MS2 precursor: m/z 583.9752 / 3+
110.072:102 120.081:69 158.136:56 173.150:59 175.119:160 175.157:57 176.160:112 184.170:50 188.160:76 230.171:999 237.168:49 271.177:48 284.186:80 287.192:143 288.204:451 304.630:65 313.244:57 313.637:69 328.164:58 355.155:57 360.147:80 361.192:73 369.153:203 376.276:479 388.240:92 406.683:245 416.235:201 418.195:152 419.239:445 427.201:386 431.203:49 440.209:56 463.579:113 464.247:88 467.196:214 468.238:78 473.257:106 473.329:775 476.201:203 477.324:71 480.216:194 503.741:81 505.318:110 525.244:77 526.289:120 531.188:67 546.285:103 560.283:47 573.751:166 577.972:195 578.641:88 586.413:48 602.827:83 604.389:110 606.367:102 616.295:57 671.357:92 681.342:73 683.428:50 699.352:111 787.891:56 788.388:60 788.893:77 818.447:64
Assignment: (+229.16)-GEGPEVDVNLPK(+229.16) plus a calcium ion in place of two protons (+37.947 Da), site not determined - probable
Protein: AHNAK nucleoprotein (Ahnak, E9Q616)
Observed mass: 1748.904 Da
Peak identities: y1 at 376.276; y2 at 473.329; y2 2+ at 237.168; y3 at 586.413; y7 2+ at 526.289; b1 at 287.192; b2 at 416.235; b3 at 473.257; b5 at 699.352; y4-NH3 at 683.428; y6-NH3 2+ at 468.238; b5-H2O at 681.342; a2 at 388.240; a5 at 671.357; parent-H2O 3+ at 577.972; intact tag at 230.171

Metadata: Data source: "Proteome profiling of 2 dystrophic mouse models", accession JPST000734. The sample was obtained from Mus musculus. Experimental condition: strain: C57BL/6 background; material: tibialis anterior muscle; health: mixed: healthy and Duchenne muscular dystrophy models; multiplexed genotypes: wild type, mdx, mdx52 (3 mice each); fraction: IEF fraction 25. Peptides were produced with trypsin as the protease. Tandem mass spectra were obtained on Q Exactive by means of HCD fragmentation.